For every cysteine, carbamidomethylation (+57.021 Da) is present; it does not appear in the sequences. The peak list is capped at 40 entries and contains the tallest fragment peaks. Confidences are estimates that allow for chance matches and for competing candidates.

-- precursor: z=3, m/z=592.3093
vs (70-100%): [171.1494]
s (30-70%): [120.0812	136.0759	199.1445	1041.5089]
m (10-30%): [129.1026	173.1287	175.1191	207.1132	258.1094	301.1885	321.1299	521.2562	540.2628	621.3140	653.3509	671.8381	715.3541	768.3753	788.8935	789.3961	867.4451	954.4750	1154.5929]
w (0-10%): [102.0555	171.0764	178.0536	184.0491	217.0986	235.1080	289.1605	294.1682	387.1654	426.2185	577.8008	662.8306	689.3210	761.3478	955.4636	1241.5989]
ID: VVFSTSLSSVDLNHNR (very high, 99%)
Modifications: none
Calculated monoisotopic mass: 1773.9010 Da
Bond coverage: 13 of 15
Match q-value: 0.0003
Source protein: Putative leucine-rich repeat-containing, plant-type, leucine-rich repeat domain, L (RchiOBHm_Chr3g0480401, A0A2P6RDN4)
Neutral mass: 1773.906 Da
Fragment assignments: imm(F) 120.0812; a2 171.1494; y1 175.1191; b2 199.1445; int(FS-CO) 207.1132; int(FS-H2O) 217.0986; int(FS) 235.1080; y2 289.1605; y3 426.2185; y9^2 521.2562; y4 540.2628; y10^2 577.8008; y5 653.3509; y12-H2O^2 662.8306; y12^2 671.8381; y13^2 715.3541; y6 768.3753; y14^2 788.8935; y14^2 iso1 789.3961; y7 867.4451; y8 954.4750; y9 1041.5089; y10 1154.5929

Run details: This one is from Rosa x damascena. The sample: material: stem cell-derived exosome; extract: SDS-PAGE in-gel tryptic digest. Cleavage enzyme: trypsin. Run on Q Exactive.